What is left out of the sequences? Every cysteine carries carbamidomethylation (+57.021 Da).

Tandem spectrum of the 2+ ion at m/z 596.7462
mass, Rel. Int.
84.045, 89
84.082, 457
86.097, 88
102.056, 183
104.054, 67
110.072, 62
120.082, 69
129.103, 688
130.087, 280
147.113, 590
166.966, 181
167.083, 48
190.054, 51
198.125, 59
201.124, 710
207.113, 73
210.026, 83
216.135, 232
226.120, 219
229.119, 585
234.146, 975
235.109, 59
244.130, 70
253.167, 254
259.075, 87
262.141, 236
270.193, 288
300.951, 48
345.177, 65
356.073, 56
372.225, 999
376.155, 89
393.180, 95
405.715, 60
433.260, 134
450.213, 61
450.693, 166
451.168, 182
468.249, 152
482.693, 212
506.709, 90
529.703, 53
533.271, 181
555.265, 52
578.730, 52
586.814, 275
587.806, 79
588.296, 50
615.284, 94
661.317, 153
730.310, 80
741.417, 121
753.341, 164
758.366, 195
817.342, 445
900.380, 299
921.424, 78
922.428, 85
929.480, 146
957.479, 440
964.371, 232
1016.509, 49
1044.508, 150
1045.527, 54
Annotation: y1 147.113 | y2 234.146 | y4 468.249 | y5 615.284 | y6 730.310 | y7 817.342 | y8 964.371 | y8²⁺ 482.693 | b2 229.119 | b3 376.155 | y1-H2O 129.103 | y1-NH3 130.087 | y2-H2O 216.135 | y7-CH4SO 753.341 | y8-CH4SO 900.380 | y8-CH4SO²⁺ 450.693 | a2 201.124 | imm. E-H2O 84.045 | imm. K-NH3 84.082 | imm. E 102.056 | imm. M 104.054 | imm. F 120.082
Suggested sequence: VEM(ox)SDM(ox)SFSK (near certain)
Mods: oxidation on M3 and oxidation on M6
Monoisotopic mass: 1191.4788 Da
Mass error: -0.8 ppm
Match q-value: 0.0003
Protein match: Beta-2-microglobulin (B2m, P01887)
Residues: 69-78
Taxon: Mus musculus
Precursor neutral mass: 1191.478 Da
Residues whose order the peaks leave open: V1-E2, S7-F8
Probable second peptide in the scan: LRYPPNSESK (2+), giving b2 270.193 | b3 433.260 | y6 661.317 | y7 758.366 | b8 957.479 | b9 1044.508

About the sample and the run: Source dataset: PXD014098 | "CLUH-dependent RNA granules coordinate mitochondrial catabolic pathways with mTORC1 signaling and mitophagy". Species sampled: Mus musculus. Recorded for this sample: material: primary hepatocytes; genotype: liver-specific Cluh knockout. Proteolysis: trypsin. Peptides were fragmented with HCD and the spectra were recorded on Q Exactive.